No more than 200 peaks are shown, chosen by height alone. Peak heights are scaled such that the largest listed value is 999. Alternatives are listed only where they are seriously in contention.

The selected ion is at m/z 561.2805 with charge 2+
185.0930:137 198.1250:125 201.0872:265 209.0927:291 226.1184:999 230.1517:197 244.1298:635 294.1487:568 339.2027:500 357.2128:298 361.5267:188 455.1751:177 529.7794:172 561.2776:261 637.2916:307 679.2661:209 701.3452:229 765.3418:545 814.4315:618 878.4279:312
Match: DKLQDEVM[Oxidation]K 99%
Mods: oxidation on M8
Molecular formula: C46H80N12O18S
Theoretical neutral mass: 1120.5434 Da
Bonds covered: 4 of 8
Order not fixed by the main ion series: D1-K2, D5-V7, M8-K9
Peaks accounted for:
| m/z | ion |
|---|---|
| 226.1184 | b2-H2O+ |
| 244.1298 | b2+ |
| 814.4315 | y7-CH4SO+ |
| 294.1487 | y2+ |
| 765.3418 | y6+ |
| 339.2027 | b3-H2O+ |
| 878.4279 | y7+ |
| 637.2916 | y5+ |
| 357.2128 | b3+ |
| 561.2776 | p++ |
| 701.3452 | y6-CH4SO+ |
| 230.1517 | y2-CH4SO+ |

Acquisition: Protein digestion was performed with trypsin. Source instrument: Q Exactive.